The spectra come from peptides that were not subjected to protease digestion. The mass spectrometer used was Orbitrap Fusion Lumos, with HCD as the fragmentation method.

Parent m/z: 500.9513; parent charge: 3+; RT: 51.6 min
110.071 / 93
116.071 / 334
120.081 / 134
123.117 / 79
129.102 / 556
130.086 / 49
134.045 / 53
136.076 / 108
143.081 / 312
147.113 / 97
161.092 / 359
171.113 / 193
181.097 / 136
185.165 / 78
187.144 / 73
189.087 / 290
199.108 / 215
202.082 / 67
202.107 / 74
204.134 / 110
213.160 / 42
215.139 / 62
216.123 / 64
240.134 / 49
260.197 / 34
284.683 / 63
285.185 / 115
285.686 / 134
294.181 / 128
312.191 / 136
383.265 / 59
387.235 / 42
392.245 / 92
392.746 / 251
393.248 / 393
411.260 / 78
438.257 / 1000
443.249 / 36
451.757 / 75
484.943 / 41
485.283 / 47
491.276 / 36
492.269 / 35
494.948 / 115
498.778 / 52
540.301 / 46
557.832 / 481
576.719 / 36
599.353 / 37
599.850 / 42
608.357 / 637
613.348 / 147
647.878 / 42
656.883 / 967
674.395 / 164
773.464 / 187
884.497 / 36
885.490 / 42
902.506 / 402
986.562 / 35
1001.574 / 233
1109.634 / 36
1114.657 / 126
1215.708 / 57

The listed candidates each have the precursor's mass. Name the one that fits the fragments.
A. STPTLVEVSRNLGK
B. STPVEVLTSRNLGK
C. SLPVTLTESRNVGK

A - STPTLVEVSRNLGK.

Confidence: very high
Ions assigned:
- 129.102: y1-H2O
- 130.086: y1-NH3
- 147.113: y1
- 161.092: a2
- 171.113: LG internal
- 181.097: TP-H2O internal
- 185.165: LV-CO internal
- 187.144: TL-CO internal
- 189.087: b2
- 199.108: TP internal
- 204.134: y2
- 213.160: LV internal
- 215.139: TL internal
- 294.181: PTL-H2O internal
- 312.191: PTL internal
- 387.235: y7²⁺
- 411.260: PTLV internal
- 438.257: y12³⁺
- 443.249: TLVE internal
- 451.757: y8²⁺
- 494.948: precursor-H2O³⁺
- 540.301: PTLVE internal
- 557.832: y10²⁺
- 599.353: y11-H2O²⁺
- 599.850: y11-NH3²⁺
- 608.357: y11²⁺
- 647.878: y12-H2O²⁺
- 656.883: y12²⁺
- 674.395: y6
- 773.464: y7
- 884.497: y8-H2O
- 902.506: y8
- 1001.574: y9
- 1114.657: y10
- 1215.708: y11